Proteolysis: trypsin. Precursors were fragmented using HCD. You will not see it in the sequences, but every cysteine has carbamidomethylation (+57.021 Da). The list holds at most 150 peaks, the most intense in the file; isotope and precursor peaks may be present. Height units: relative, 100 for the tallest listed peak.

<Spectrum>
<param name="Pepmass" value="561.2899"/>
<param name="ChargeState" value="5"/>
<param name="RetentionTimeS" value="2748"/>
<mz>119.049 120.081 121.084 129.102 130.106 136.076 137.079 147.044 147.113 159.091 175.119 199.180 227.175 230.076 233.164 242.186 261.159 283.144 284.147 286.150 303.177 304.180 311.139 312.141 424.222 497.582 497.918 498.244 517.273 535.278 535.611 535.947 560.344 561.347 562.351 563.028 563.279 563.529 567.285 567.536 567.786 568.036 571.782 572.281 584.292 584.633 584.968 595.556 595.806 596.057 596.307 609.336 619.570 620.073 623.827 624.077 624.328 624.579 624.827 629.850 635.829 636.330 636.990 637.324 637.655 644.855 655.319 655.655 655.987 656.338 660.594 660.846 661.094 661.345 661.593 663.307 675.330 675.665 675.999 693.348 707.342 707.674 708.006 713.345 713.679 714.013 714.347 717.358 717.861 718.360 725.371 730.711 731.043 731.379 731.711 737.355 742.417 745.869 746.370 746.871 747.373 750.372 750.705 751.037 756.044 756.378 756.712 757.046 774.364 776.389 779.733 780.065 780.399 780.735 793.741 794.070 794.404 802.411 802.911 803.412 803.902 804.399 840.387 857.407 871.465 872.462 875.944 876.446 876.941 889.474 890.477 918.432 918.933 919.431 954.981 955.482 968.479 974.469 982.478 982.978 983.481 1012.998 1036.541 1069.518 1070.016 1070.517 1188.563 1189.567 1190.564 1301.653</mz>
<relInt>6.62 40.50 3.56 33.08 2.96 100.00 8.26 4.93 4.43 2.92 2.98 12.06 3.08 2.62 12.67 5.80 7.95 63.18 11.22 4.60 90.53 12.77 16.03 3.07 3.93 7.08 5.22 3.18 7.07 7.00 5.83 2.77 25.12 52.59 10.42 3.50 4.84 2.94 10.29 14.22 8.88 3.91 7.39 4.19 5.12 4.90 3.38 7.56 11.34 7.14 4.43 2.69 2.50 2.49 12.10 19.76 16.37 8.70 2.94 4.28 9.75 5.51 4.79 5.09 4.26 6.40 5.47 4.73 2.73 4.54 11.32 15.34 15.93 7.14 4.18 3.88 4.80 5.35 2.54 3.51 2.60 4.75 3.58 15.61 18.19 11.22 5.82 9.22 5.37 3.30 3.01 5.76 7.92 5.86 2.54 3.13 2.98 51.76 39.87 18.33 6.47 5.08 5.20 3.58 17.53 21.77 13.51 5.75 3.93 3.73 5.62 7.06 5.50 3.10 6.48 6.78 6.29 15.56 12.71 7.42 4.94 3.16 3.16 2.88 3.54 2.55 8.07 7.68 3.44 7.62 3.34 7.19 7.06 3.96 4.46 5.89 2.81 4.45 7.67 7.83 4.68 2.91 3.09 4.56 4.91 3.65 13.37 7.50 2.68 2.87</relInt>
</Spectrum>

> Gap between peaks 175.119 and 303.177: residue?
The gap comes to 128.058. The residue that fits is glutamine (Q), residue mass 128.059.

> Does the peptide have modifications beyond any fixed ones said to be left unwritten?
No modification to report.

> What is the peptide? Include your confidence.
YFLLKNDGTFIGYKERPQDVDQR [very high]

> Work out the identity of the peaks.
immonium F 120.081
immonium F isotope 121.084
immonium Y 136.076
immonium Y isotope 137.079
y1+ 175.119
int LL-CO 199.180
int LL 227.175
int ND 230.076
int FL-CO 233.164
int LK 242.186
int FL 261.159
a2+ 283.144
a2+ isotope 284.147
y2-NH3+ 286.150
y2+ 303.177
y2+ isotope 304.180
b2+ 311.139
b2+ isotope 312.141
b3+ 424.222
y12+++ 497.582
y12+++ isotope 497.918
y4+ 517.273
y13+++ 535.278
y13+++ isotope 535.611
y13+++ 2nd isotope 535.947
y9++ 571.782
y9++ isotope 572.281
y14+++ 584.292
y10++ 635.829
y10++ isotope 636.330
y16+++ 636.990
y16+++ isotope 637.324
y16+++ 2nd isotope 637.655
y17+++ 675.330
y17+++ isotope 675.665
y17+++ 2nd isotope 675.999
y18+++ 713.345
y18+++ isotope 713.679
y18+++ 2nd isotope 714.013
y18+++ 3rd isotope 714.347
y11++ 717.358
y11++ isotope 717.861
y11++ 2nd isotope 718.360
y12-NH3++ 737.355
y12++ 745.869
y12++ isotope 746.370
y12++ 2nd isotope 746.871
y12++ 3rd isotope 747.373
y19+++ 756.044
y19+++ isotope 756.378
y19+++ 2nd isotope 756.712
y19+++ 3rd isotope 757.046
y20+++ 793.741
y20+++ isotope 794.070
y20+++ 2nd isotope 794.404
y13++ 802.411
y13++ isotope 802.911
y13++ 2nd isotope 803.412
y7-NH3+ 840.387
y7+ 857.407
y14++ 875.944
y14++ isotope 876.446
y14++ 2nd isotope 876.941
y16++ 954.981
y16++ isotope 955.482
y18++ 1069.518
y18++ isotope 1070.016
y18++ 2nd isotope 1070.517

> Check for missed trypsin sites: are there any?
2, located after K5 and K14.

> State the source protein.
RAC-alpha serine/threonine-protein kinase (AKT1, P31749), residues 26 to 48.